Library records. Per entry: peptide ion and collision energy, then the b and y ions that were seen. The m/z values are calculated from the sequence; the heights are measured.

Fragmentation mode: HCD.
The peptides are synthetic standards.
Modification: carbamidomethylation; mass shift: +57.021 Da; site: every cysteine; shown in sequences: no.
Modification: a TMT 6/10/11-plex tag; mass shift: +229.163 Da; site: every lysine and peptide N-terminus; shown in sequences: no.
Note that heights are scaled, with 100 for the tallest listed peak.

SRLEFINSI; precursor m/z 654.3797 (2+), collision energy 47
132.102	20	y1
219.134	22	y2
317.202	5	b1
358.219	100	b4++
431.753	28	b5++
473.303	12	b2
488.295	9	b6++
545.316	13	b7++
586.387	4	b3
715.430	35	b4
862.498	21	b5
1089.625	3	b7

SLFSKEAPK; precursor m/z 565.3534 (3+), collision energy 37
237.168	2	y2++
317.202	44	b1
376.276	23	y1
430.286	27	b2
473.328	100	y2
511.326	14	b5++
515.837	11	y5++
544.366	64	y3
575.847	68	b6++
577.355	20	b3
611.366	49	b7++
632.887	29	y7++
659.892	3	b8++
664.387	8	b4
673.408	18	y4
689.429	22	y8++
1117.698	2	y6
1150.687	4	b6
1221.724	7	b7

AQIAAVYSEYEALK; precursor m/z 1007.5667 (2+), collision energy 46
301.207	70	b1
376.276	30	y1
429.266	100	b2
489.360	10	y2
542.350	36	b3
560.397	9	y3
613.387	47	b4
684.424	32	b5
689.440	2	y4
783.493	11	b6
852.503	1	y5
946.556	2	b7
1033.588	1	b8

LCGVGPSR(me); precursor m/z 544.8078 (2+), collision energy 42
189.135	100	y1
343.254	45	b1
373.219	8	y3
430.241	17	y4
503.285	27	b2
529.309	7	y5
560.306	65	b3
586.331	23	y6
659.375	48	b4
716.396	63	b5
746.361	40	y7
900.481	12	b7

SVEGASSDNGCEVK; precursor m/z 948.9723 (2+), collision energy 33
317.202	47	b1
376.276	99	y1
416.271	49	b2
475.344	52	y2
545.313	74	b3
602.335	22	b4
604.387	21	y3
673.372	40	b5
760.404	20	b6
764.417	10	y4
821.439	16	y5
847.436	11	b7
935.482	100	y6
962.463	90	b8
1050.509	11	y7
1076.506	11	b9
1137.541	22	y8
1224.573	25	y9
1293.558	11	b11
1295.610	9	y10
1352.631	42	y11
1422.600	17	b12
1481.674	22	y12
1521.669	13	b13

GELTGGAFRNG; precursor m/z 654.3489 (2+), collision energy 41
190.082	7	y2
287.192	14	b1
346.183	8	y3
416.234	60	b2
493.252	5	y4
529.318	30	b3
559.811	11	b9++
564.289	7	y5
616.833	4	b10++
621.310	6	y6
630.366	22	b4
678.332	22	y7
687.387	21	b5
744.409	100	b6
779.379	22	y8
815.446	77	b7
892.464	28	y9
962.514	21	b8
1021.506	10	y10

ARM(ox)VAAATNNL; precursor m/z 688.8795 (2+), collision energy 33
132.102	4	y1
246.145	28	y2
301.207	2	b1
360.188	11	y3
387.728	7	b5++
423.247	13	b6++
457.308	4	b2
458.765	13	b7++
461.235	9	y4
509.289	22	b8++
532.273	4	y5
566.311	65	b9++
604.344	2	b3
623.332	100	b10++
703.412	4	b4
774.449	6	b5
845.486	11	b6
916.524	17	b7
1017.571	11	b8
1131.614	11	b9

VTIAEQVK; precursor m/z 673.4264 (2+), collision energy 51
329.239	100	b1
376.276	40	y1
430.286	99	b2
475.344	16	y2
543.370	33	b3
603.403	6	y3
614.407	27	b4
732.445	3	y4
743.450	15	b5
803.482	2	y5
871.509	2	b6

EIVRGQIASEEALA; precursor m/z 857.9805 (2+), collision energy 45
203.139	21	y2
359.213	94	b1
472.297	100	b2
513.319	17	b7++
548.837	30	b8++
571.365	72	b3
592.353	28	b9++
656.875	46	b10++
721.396	39	b11++
727.466	13	b4
784.488	34	b5
912.546	10	b6
1312.742	8	b10

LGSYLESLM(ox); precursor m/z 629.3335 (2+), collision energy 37
166.053	99	y1
279.137	21	y2
343.254	22	b1
366.169	3	y3
400.276	5	b2
487.308	25	b3
650.371	100	b4
763.455	72	b5
892.498	79	b6
979.530	64	b7
1092.614	6	b8